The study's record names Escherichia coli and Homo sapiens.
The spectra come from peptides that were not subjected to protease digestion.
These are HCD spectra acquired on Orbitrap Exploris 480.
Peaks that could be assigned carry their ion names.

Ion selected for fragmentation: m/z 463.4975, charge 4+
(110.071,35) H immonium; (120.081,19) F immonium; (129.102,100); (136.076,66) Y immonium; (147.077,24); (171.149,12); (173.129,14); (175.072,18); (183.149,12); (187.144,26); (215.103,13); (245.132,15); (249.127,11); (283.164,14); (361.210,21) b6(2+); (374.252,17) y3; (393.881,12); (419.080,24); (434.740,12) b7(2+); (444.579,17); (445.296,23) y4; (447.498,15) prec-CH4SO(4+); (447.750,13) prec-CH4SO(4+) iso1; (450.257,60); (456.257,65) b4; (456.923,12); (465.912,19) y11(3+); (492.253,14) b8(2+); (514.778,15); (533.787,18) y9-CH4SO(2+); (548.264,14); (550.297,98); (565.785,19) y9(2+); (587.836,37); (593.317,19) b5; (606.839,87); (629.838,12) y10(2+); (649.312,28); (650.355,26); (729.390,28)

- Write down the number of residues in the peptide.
  Residue count: 15.

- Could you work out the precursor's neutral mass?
  1849.961 Da, calculated as (m/z − 1.00728) × 4.

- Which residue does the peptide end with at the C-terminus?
  A, that is, alanine.

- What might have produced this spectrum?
  ARLDHKFDLM[Oxidation]YAKRA, near certain